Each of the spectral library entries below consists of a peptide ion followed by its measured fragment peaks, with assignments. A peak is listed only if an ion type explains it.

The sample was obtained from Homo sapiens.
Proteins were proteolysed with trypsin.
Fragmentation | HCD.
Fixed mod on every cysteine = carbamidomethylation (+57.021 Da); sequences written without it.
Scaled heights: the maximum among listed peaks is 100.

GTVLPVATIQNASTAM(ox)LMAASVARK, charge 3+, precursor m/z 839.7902
m/z: 197.129 | I: 11 [int. PV]
m/z: 240.134 | I: 100 [b3-H2O]
m/z: 258.145 | I: 50 [b3]
m/z: 268.166 | I: 13 [int. PVA]
m/z: 343.235 | I: 12 [a4]
m/z: 369.216 | I: 11 [int. PVAT]
m/z: 371.230 | I: 6 [b4]
m/z: 560.354 | I: 11 [y5]
m/z: 631.389 | I: 12 [y6]
m/z: 702.423 | I: 21 [y7]
m/z: 833.457 | I: 16 [y8]
m/z: 940.493 | I: 16 [y18²⁺]
m/z: 944.012 | I: 13 [y19-CH4SO²⁺]
m/z: 946.541 | I: 6 [y9]
m/z: 967.505 | I: 4 [y19-NH3²⁺]
m/z: 976.003 | I: 18 [y19²⁺]
m/z: 976.511 | I: 23 [y19²⁺ iso1]
m/z: 1042.075 | I: 45 [y21-CH4SO²⁺]
m/z: 1065.076 | I: 11 [y21-H2O²⁺]
m/z: 1074.069 | I: 92 [y21²⁺]
m/z: 1093.601 | I: 4 [y10]
m/z: 1265.660 | I: 6 [y12]
m/z: 1352.694 | I: 19 [y13]
m/z: 1423.736 | I: 12 [y14]
m/z: 1424.784 | I: 5 [b15]
m/z: 1537.786 | I: 11 [y15]
m/z: 1665.842 | I: 5 [y16]
Confidence: 99%

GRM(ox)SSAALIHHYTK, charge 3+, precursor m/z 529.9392
m/z: 110.071 | I: 74 [immonium H]
m/z: 129.102 | I: 56 [y1-H2O]
m/z: 130.086 | I: 38 [y1-NH3]
m/z: 136.076 | I: 8 [immonium Y]
m/z: 147.113 | I: 42 [y1]
m/z: 230.150 | I: 8 [y2-H2O]
m/z: 248.160 | I: 12 [y2]
m/z: 251.151 | I: 9 [int. IH]
m/z: 275.123 | I: 53 [int. HH]
m/z: 301.129 | I: 56 [int. HY]
m/z: 343.174 | I: 36 [y5²⁺]
m/z: 399.715 | I: 10 [y6²⁺]
m/z: 411.224 | I: 16 [y3]
m/z: 447.749 | I: 9 [y7-NH3²⁺]
m/z: 508.608 | I: 37 [prec-CH4SO³⁺]
m/z: 542.268 | I: 11 [b6-CH4SO]
m/z: 548.282 | I: 70 [y4]
m/z: 578.266 | I: 10 [a6]
m/z: 589.294 | I: 10 [b11²⁺]
m/z: 606.264 | I: 12 [b6]
m/z: 613.305 | I: 49 [b7-CH4SO]
m/z: 649.308 | I: 8 [a7]
m/z: 667.331 | I: 28 [y5-H2O]
m/z: 677.302 | I: 100 [b7]
m/z: 685.341 | I: 57 [y5]
m/z: 726.386 | I: 49 [b8-CH4SO]
m/z: 762.391 | I: 9 [a8]
m/z: 790.388 | I: 51 [b8]
m/z: 798.424 | I: 32 [y6]
m/z: 839.473 | I: 43 [b9-CH4SO]
m/z: 903.469 | I: 16 [b9]
m/z: 976.533 | I: 15 [b10-CH4SO]
m/z: 1040.523 | I: 14 [b10]
Confidence: 99%